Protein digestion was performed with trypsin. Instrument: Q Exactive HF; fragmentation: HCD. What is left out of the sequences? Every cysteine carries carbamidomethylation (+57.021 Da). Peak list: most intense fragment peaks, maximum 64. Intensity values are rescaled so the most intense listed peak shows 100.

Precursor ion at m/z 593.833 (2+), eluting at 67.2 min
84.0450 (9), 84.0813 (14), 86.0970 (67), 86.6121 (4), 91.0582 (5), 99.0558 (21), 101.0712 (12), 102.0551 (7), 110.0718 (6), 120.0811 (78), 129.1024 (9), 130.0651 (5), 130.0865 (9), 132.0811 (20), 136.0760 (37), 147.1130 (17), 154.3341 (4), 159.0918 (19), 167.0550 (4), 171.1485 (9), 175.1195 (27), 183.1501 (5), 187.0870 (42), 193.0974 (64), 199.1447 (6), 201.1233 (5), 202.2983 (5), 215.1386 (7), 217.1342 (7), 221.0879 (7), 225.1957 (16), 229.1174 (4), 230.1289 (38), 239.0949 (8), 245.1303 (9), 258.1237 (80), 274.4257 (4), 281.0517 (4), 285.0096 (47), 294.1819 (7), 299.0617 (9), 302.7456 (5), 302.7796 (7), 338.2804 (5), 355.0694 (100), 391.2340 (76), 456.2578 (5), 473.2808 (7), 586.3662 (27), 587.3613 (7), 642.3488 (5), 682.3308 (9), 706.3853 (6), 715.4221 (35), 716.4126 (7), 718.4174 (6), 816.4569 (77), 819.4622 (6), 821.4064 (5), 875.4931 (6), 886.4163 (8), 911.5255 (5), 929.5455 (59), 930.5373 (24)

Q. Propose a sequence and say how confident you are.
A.
  AWLTELANLR, probability 99%

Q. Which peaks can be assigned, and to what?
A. 84.0450 [imm E-H2O], 86.0970 [imm L/I], 102.0551 [imm E], 159.0918 [imm W], 175.1195 [y1], 230.1289 [a2], 258.1237 [b2], 456.2578 [y4-NH3], 473.2808 [y4], 586.3662 [y5], 715.4221 [y6], 816.4569 [y7], 911.5255 [y8-H2O], 929.5455 [y8]

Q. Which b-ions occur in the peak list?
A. b2.

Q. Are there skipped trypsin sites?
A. Missed cleavages: none.

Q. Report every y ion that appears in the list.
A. y1, y4, y5, y6, y7 and y8.